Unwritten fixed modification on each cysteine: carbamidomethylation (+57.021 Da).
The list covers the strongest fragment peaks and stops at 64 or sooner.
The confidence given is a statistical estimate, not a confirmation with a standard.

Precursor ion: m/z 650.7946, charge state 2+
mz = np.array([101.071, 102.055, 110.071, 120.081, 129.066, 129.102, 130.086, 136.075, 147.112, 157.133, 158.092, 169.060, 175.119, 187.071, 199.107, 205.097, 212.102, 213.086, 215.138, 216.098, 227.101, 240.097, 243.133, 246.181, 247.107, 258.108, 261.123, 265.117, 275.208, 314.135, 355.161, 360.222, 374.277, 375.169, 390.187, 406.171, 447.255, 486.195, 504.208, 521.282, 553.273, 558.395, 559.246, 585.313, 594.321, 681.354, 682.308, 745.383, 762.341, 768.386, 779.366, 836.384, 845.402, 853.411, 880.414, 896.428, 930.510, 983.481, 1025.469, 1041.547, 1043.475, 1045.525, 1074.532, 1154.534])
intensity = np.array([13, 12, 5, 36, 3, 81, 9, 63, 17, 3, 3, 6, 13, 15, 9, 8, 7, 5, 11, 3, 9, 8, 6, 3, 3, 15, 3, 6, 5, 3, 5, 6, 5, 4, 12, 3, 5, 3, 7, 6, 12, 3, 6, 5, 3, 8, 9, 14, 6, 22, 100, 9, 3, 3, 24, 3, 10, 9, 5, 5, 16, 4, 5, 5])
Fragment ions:
175.119  y1 +R
553.273  y4 +QSY
682.308  y5 +E
779.366  y6 +P
390.187  y6^2+
880.414  y7 +T
1043.475  y8 +Y
187.071  b2 +EG
258.108  b3 +A
158.092  y1-17
762.341  y6-17
1025.469  y8-18
169.060  b2-18
240.097  b3-18
504.208  b5-18
102.055  a1
129.066  int(GA)
199.107  int(TP)
216.098  int(QS)
227.101  int(PE)
247.107  int(YT-18)
265.117  int(YT)
355.161  int(PEQ)
101.071  Q immonium
136.075  Y immonium
Proposed peptides:
#1 EGAYTPEQSYR (prob. 99%)
Molecular formula: C56H81N15O21
Monoisotopic mass: 1299.5731 Da

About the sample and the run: The sample under study is from Mytilus edulis. Sample details: material: digestive gland mitochondria; extract: phosphoprotein enrichment; treatment: hypoxia-reoxygenation (10 min anoxia, 15 min reoxygenation). Proteolysis was carried out with trypsin. MS/MS acquired on Q Exactive.